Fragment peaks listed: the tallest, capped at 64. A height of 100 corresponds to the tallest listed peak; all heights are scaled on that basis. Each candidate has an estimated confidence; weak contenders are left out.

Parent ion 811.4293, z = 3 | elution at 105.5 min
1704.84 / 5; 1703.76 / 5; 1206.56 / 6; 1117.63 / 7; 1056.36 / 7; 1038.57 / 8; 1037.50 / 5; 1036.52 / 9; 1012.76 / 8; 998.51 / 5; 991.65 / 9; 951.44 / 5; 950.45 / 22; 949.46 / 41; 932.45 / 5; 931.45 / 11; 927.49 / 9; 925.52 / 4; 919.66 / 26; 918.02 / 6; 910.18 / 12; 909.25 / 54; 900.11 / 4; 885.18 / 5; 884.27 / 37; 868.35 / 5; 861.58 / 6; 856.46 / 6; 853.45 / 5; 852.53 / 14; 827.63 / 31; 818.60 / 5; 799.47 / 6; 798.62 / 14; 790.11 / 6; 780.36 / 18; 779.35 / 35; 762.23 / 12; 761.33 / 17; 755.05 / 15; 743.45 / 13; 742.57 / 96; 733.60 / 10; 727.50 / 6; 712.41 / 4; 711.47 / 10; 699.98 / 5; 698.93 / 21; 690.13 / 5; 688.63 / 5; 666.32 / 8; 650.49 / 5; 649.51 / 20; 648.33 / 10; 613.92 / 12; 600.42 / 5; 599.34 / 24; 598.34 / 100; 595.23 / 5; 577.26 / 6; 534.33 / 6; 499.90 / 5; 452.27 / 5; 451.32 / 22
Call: GYTSWAIGLSVADLAESIM[+15.9949]K[+304.2071], probability 99%
Precursor mass error: +1.3 ppm; Matched intensity: 84%; Bonds covered: 14 of 19; Protein match: L-lactate dehydrogenase A chain (LDHA, P00338); Location: 246-265; Neutral mass: 2431.266 Da; Order not fixed by the main ion series: G1-T3, G8-L9, D13-L14, E16-S17
Assigned peaks: 451.32 y1, 598.34 y2, 711.47 y3, 927.49 y5, 998.51 y6, 499.90 y6++, 613.92 y8++, 649.51 y9++, 698.93 y10++, 742.57 y11++, 827.63 y13++, 884.27 y14++, 919.66 y15++, 1012.76 y16++, 1056.36 y17++, 595.23 b5, 666.32 b6, 779.35 b7, 949.46 b9, 1036.52 b10, 1206.56 b12, 861.58 b17++, 918.02 b18++, 991.65 b19++, 733.60 y11-H2O++, 790.11 y12-H2O++, 577.26 b5-H2O, 648.33 b6-H2O, 761.33 b7-H2O, 931.45 b9-H2O, 1117.63 b11-H2O, 1703.76 b17-H2O, 852.53 b17-H2O++, 909.25 b18-H2O++, 798.62 y4 or y12++, 452.27 y1 isotope, 599.34 y2 isotope, 712.41 y3 isotope, 780.36 b7 isotope, 932.45 b9-H2O isotope, 950.45 b9 isotope, 1037.50 b10 isotope, 1704.84 b17-H2O isotope

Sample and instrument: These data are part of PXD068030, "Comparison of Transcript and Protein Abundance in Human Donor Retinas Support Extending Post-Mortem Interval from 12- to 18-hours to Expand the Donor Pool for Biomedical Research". Material from Homo sapiens was analysed. Proteins were proteolysed with trypsin. Peptides were fragmented with CID and the spectra were recorded on Orbitrap Eclipse. Fragments were measured at unit resolution, so match them within 0.5 m/z.